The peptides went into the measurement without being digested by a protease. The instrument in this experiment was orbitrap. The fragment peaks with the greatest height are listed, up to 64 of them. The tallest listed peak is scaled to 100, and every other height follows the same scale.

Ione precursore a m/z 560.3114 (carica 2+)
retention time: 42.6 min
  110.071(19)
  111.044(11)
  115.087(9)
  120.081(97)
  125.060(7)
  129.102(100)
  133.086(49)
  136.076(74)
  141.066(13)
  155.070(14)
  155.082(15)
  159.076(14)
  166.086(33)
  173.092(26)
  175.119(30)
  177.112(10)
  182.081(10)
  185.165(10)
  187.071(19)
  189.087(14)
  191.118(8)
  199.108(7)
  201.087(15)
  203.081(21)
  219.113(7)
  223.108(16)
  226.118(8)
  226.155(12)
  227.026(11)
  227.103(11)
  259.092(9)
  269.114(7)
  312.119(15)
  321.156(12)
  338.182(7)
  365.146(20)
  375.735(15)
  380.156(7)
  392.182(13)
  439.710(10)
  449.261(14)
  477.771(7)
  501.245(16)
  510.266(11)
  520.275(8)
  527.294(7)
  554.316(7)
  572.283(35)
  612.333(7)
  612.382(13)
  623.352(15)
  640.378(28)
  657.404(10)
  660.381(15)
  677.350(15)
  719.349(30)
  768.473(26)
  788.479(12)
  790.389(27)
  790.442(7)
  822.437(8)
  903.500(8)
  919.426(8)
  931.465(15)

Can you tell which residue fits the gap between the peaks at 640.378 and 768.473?
Gap 128.095: lysine (K), residue mass 128.095.

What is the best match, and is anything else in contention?
* QERLLKEGF, 99%

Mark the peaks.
[(166.086, "y1"), (223.108, "y2"), (527.294, "b4"), (640.378, "b5"), (768.473, "b6"), (449.261, "b7++"), (477.771, "b8++"), (510.266, "b4-NH3"), (623.352, "b5-NH3"), (375.735, "b6-H2O++"), (612.382, "a5"), (120.081, "imm F")]
Likely co-fragmented peptide: EAEAFAYYR (2+), giving y1 175.119, b2 201.087, y2 338.182, y3 501.245, y4 572.283, y5 719.349, y6 790.389, y7 919.426